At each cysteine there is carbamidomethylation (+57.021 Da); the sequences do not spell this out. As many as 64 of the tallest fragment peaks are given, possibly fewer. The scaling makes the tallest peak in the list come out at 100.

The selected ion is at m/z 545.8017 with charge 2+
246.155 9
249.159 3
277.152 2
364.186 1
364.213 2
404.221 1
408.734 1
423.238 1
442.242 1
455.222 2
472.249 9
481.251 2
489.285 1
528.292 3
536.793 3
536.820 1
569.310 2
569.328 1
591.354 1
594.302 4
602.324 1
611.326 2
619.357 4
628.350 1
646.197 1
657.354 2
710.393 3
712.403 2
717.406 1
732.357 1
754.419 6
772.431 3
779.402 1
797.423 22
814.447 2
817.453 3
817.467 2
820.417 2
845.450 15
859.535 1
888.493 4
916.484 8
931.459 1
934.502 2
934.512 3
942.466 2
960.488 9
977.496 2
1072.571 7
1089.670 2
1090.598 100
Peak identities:
246.16,y2
472.25,y4
628.35,y5
364.21,y6++
814.45,y7
277.15,b2
364.19,b3
619.36,b5
845.45,b7
916.48,b8
455.22,y4-NH3
611.33,y5-NH3
710.39,y6-NH3
797.42,y7-NH3
960.49,y8-NH3
602.32,b5-NH3
249.16,a2
817.45,a7
888.49,a8
536.79,p-H2O++
1090.60,p
Proposed sequence: LYSVRPEAR [secure]
Calculated monoisotopic mass: 1089.5931 Da; Precursor error: -3.9 ppm; Matched intensity: 77%; Cleavages seen: 6 of 8; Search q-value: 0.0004; Taxon: Escherichia coli; Observed mass: 1089.589 Da; Specificity: one end was not made by the enzyme; Residues whose order the peaks leave open: L1-Y2, P6-E7

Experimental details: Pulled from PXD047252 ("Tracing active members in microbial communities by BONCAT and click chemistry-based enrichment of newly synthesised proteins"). Organisms in this study: Saccharomyces cerevisiae and Escherichia coli str. K-12 substr. W3110. Conditions of this sample: extract: newly synthesised protein eluate (amino acid-blocked streptavidin beads). The proteins had been digested by trypsin. What were the spectra measured on? Bruker Daltonics timsTOF series.